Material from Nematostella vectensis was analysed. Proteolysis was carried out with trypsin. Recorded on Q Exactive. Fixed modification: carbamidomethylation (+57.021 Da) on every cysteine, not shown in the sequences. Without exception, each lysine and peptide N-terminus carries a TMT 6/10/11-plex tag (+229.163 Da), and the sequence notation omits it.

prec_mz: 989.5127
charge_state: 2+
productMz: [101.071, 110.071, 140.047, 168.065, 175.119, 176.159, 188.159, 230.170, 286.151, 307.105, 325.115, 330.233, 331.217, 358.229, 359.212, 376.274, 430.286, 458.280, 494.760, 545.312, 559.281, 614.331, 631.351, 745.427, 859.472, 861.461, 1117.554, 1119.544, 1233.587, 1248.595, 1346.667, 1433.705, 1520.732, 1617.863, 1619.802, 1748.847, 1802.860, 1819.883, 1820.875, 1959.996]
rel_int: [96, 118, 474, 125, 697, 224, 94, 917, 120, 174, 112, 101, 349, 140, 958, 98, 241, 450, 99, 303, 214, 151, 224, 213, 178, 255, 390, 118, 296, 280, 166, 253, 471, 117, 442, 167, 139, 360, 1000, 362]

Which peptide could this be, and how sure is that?
EVSSLNEEMVSQLQR
Confidence in the match: 99%
Could also be: none

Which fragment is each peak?
y1 = 175.119, y5 = 631.351, y7 = 861.461, y9 = 1119.544, y10 = 1233.587, y11 = 1346.667, y12 = 1433.705, y13 = 1520.732, y14 = 1619.802, b1 = 359.212, b2 = 458.280, b3 = 545.312, b5 = 745.427, b6 = 859.472, b8 = 1117.554, b9 = 1248.595, y2-NH3 = 286.151, b4-H2O = 614.331, a1 = 331.217, a2 = 430.286, immonium Q = 101.071, cleaved tag = 230.170

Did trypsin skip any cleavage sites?
No site was missed.

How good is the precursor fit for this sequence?
The calculated m/z equals 989.5093; accordingly, the error equals +3.5 ppm.

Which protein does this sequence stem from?
Uncharacterized protein (NEMVEDRAFT_v1g239710, A7RP50), residues 219 to 233.

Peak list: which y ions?
y1, y5, y7, y9, y10, y11, y12, y13 and y14.